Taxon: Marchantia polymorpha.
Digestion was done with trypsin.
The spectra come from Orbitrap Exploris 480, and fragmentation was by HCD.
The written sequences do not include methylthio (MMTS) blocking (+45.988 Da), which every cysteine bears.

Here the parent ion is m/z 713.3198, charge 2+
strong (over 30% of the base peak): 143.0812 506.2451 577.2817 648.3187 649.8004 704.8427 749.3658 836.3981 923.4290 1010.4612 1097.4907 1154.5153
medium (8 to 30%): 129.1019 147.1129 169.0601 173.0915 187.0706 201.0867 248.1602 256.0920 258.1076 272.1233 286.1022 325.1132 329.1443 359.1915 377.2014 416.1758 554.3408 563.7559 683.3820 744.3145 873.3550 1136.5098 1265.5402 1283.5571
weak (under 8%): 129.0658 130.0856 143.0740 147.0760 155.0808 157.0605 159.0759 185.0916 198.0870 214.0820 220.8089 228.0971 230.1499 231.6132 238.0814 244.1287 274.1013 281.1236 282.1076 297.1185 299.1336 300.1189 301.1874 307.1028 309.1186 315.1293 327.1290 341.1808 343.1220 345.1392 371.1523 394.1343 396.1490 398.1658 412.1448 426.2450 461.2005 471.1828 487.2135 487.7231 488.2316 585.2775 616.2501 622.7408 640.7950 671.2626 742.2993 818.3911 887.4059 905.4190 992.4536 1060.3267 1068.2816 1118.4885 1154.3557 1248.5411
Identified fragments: 147.11 [y1], 248.16 [y2], 377.20 [y3], 506.25 [y4], 577.28 [y5], 648.32 [y6], 749.37 [y7], 836.40 [y8], 923.43 [y9], 1010.46 [y10], 1097.49 [y11], 1154.52 [y12], 1283.56 [y13], 143.08 [b2], 272.12 [b3], 329.14 [b4], 416.18 [b5], 129.10 [y1-H2O], 130.09 [y1-NH3], 230.15 [y2-H2O], 359.19 [y3-H2O], 488.23 [y4-H2O], 818.39 [y8-H2O], 905.42 [y9-H2O], 992.45 [y10-H2O], 1136.51 [y12-H2O], 1265.54 [y13-H2O], 398.17 [b5-H2O], 244.13 [a3], 155.08 [int(TA-H2O)], 159.08 [int(EG-CO)], 169.06 [int(EG-H2O)], 173.09 [int(TA)], 187.07 [int(EG)], 201.09 [int(AE)], 256.09 [int(EGS-H2O)], 258.11 [int(AEG)], 274.10 [int(EGS)], 345.14 [int(AEGS)]
First choice: AAEGSSSSTAAEETK
Probability: 0.99
Other candidates: nothing close
Modifications: none
Mass error: -1.2 ppm
Backbone bonds with an ion: 13 of 14
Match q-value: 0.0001
Protein match: Uncharacterized protein (AXG93_2225s1040, A0A176W4G2)
Protein positions: 619-633
Measured neutral mass: 1424.625 Da